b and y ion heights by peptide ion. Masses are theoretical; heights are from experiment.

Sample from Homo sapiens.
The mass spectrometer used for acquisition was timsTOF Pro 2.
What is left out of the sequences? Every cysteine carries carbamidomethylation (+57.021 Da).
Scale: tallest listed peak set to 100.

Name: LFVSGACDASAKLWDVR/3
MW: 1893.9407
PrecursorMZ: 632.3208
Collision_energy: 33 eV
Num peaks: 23
261.1598 50 b2+
274.1874 55 y2+
389.2143 10 y3+
447.2602 10 b4+
487.7745 22 y8++
523.2931 46 y9++
575.2936 65 y4+
575.3188 10 b6+
660.8219 23 y11++
660.8345 25 b13++
688.3777 54 y5+
696.3405 100 y12++
724.8512 39 y13++
735.3494 10 b7+
768.3672 57 y14++
817.9014 36 y15++
887.5098 22 y7+
891.4356 32 y16++
974.5418 43 y8+
1045.5789 13 y9+
1160.6058 21 y10+
1320.6365 22 y11+
1320.6616 10 b13+

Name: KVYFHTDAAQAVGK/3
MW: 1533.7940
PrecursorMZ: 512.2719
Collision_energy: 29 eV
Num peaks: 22
204.1343 60 y2+
303.2027 76 y3+
374.2398 51 y4+
391.2340 44 b3+
446.2216 100 b7++
481.7402 58 b8++
499.2567 91 y10++
502.2984 45 y5+
517.2587 76 b9++
538.3024 47 b4+
572.7909 42 y11++
573.3355 71 y6+
581.2880 95 b10++
654.3226 22 y12++
675.3613 45 b5+
694.8515 87 b13++
759.3995 71 y8+
860.4472 98 y9+
962.4730 53 b8+
997.5062 38 y10+
1033.5101 67 b9+
1161.5687 45 b10+

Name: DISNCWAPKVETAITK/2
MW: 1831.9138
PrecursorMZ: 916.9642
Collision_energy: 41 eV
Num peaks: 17
248.1605 100 y2+
361.2445 91 y3+
430.1932 29 b4+
432.2816 59 y4+
533.3293 14 y5+
590.2239 41 b5+
662.3719 35 y6+
776.3032 15 b6+
847.3403 28 b7+
889.5353 13 y8+
986.5881 53 y9+
1057.6252 41 y10+
1300.5990 15 b11+
1403.7351 27 y12+
1472.6838 14 b13+
1517.7781 28 y13+
1585.7679 59 b14+